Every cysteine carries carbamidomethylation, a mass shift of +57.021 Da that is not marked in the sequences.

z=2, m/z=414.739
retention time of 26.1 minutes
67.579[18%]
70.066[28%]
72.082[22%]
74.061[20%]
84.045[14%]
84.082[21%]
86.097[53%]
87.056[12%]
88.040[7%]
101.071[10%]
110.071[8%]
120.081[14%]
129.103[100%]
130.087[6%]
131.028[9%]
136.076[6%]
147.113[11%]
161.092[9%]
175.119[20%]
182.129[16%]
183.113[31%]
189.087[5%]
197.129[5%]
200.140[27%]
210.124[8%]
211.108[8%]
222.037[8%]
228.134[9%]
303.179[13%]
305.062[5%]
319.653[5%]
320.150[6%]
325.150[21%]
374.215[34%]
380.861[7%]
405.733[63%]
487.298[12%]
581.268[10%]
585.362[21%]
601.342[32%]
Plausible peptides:
1. QVNLAQR | confident
Elemental formula: C34H61N13O11 | Calculated mass: 827.4613 Da | Intensity explained: 48% | Backbone bonds with an ion: 5 of 6 | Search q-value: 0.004
Explained peaks: {"V immonium": 72.082, "Q-NH3 immonium": 84.045, "L/I immonium": 86.097, "N immonium": 87.056, "a1": 101.071, "y1": 175.119, "a2": 200.140, "b2-H2O": 210.124, "b2-NH3": 211.108, "b2": 228.134, "y2": 303.179, "b3-NH3": 325.150, "y3": 374.215, "parent-H2O++": 405.733, "y4": 487.298, "y5": 601.342}

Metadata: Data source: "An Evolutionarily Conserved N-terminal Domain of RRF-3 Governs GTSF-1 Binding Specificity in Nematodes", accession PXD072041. Organisms in this study: Caenorhabditis briggsae and Pristionchus pacificus. Recorded for this sample: material: whole animals (gravid adults); genotype: wild type; treatment: IgG control (rabbit IgG); time: adult; extract: immunoprecipitation. The proteins were cleaved with trypsin. These are HCD spectra acquired on Q Exactive Plus.